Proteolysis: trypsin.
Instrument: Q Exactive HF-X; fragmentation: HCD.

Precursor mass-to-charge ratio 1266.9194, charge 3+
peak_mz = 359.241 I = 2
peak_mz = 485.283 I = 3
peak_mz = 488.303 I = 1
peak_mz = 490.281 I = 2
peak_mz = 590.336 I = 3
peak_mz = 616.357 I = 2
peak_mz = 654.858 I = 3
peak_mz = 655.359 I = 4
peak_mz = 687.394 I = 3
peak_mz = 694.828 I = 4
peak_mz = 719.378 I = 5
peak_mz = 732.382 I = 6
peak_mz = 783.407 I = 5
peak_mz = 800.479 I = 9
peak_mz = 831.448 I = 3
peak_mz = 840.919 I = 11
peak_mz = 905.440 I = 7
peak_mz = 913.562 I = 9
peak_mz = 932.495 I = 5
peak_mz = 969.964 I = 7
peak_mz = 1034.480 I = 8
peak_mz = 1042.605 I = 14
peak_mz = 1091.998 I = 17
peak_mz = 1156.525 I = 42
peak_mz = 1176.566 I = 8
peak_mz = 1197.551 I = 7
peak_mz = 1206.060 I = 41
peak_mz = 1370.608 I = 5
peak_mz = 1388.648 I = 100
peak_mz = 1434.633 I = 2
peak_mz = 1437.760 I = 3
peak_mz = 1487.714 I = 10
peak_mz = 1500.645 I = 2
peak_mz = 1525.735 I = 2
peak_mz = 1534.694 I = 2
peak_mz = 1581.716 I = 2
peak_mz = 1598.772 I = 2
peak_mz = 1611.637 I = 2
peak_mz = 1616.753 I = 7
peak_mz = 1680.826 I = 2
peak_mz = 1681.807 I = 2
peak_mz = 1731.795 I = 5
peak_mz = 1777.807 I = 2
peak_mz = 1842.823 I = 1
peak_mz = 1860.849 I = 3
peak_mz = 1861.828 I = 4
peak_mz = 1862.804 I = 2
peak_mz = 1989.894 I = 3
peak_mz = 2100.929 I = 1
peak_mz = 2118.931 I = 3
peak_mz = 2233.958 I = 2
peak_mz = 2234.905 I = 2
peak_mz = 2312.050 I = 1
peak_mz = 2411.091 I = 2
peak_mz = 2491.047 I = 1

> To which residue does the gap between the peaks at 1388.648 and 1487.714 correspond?
The gap equals 99.066 and corresponds to valine (V), which has a residue mass of 99.068.

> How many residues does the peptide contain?
Length: 32 residues.

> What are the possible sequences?
RAFLQAILEHEEQDEEEDEVPDDETVNQMIAR
Conf.: 0.99

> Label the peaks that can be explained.
* 359.241 = y3
* 490.281 = y4
* 732.382 = y6
* 831.448 = y7
* 932.495 = y8
* 1176.566 = y10
* 1388.648 = y12
* 694.828 = y12++
* 1487.714 = y13
* 1616.753 = y14
* 1731.795 = y15
* 1860.849 = y16
* 1989.894 = y17
* 2118.931 = y18
* 2233.958 = y19
* 2491.047 = y21
* 488.303 = b4
* 616.357 = b5
* 687.394 = b6
* 800.479 = b7
* 913.562 = b8
* 1042.605 = b9
* 590.336 = b10++
* 654.858 = b11++
* 1437.760 = b12
* 719.378 = b12++
* 783.407 = b13++
* 1680.826 = b14
* 840.919 = b14++
* 905.440 = b15++
* 969.964 = b16++
* 1034.480 = b17++
* 1091.998 = b18++
* 2312.050 = b19
* 1156.525 = b19++
* 2411.091 = b20
* 1206.060 = b20++
* 1842.823 = y16-H2O
* 2100.929 = y18-H2O
* 1777.807 = y30-NH3++
* 1197.551 = b20-NH3++
* 655.359 = b11++ iso1

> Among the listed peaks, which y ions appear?
y3, y4, y6, y7, y8, y10, y12, y13, y14, y15, y16, y17, y18, y19 and y21.